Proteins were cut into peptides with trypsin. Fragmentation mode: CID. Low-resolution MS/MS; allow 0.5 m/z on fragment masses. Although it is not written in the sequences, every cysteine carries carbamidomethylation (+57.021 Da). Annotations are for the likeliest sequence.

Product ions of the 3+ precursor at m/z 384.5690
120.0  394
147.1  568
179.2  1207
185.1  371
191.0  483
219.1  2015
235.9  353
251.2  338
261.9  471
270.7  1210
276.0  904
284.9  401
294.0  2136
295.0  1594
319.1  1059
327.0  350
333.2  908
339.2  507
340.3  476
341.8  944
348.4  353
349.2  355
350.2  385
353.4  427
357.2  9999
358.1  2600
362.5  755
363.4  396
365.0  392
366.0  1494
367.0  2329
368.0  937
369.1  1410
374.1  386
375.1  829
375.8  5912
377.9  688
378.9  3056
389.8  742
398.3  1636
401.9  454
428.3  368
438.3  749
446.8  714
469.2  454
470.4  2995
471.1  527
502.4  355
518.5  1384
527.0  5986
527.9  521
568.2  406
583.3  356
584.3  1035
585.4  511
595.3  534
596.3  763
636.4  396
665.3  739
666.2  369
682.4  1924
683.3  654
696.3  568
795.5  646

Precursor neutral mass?
Evaluating 3 × (m/z − 1.00728) gives 1150.685 Da.

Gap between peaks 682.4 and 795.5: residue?
The observed gap, 113.1, agrees with the residue mass of leucine or isoleucine (L/I), 113.1.

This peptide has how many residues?
10 residues long.

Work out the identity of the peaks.
147.1 (y1), 357.2 (y3), 179.2 (y3^2), 584.3 (y5), 401.9 (y7^2), 527.0 (y9^2), 350.2 (b3), 568.2 (b5), 682.4 (b6), 341.8 (b6^2), 795.5 (b7), 398.3 (b7^2), 446.8 (b8^2), 185.1 (a2), 470.4 (y4 or y8^2), 378.9 (precursor-18^3), 120.0 (immonium F), 358.1 (y3 iso1), 585.4 (y5 iso1), 683.3 (b6 iso1)

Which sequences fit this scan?
1. VLHFANLPIK [99%]